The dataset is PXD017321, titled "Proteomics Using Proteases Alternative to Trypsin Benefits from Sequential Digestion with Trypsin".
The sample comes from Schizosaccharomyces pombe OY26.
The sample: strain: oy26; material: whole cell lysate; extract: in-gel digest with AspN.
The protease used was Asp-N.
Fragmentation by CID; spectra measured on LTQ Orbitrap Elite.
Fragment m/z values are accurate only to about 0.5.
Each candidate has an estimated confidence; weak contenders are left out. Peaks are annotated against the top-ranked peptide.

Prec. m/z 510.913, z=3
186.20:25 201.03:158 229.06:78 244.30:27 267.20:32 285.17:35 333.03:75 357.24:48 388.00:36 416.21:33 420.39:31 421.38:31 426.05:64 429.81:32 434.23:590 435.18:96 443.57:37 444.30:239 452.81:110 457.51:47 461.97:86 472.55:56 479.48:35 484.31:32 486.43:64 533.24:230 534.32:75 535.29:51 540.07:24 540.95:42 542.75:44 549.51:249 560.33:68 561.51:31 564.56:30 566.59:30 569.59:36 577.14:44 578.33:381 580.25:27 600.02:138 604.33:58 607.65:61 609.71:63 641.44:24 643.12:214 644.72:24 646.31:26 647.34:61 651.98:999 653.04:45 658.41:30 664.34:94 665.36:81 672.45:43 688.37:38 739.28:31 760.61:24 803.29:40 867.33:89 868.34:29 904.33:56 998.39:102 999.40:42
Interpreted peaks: 434.23: y4+; 533.24: y5+ +V; 664.34: y6+ +M; 578.33: y10++; 651.98: y11++ +F; 229.06: b2+ +DL; 739.28: b6+; 867.33: b7+ +Q; 998.39: b8+ +M; 549.51: b9++ +V; 600.02: b10++ +T; 461.97: b12+++ +GK; 416.21: y4-H2O+; 646.31: y6-H2O+; 201.03: a2+; 435.18: y4+ M+1; 534.32: y5+ M+1; 868.34: b7+ M+1; 999.40: b8+ M+1
Possible peptides:
- DLFHPEQMVTGKE [firm, 99%]
Modifications: none
Formula: C67H103N17O22S
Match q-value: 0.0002
Protein: Tubulin alpha-1 chain (nda2, P04688)
Observed mass: 1529.717 Da
Residues whose order the peaks leave open: D1-L2, H4-E6, G11-K12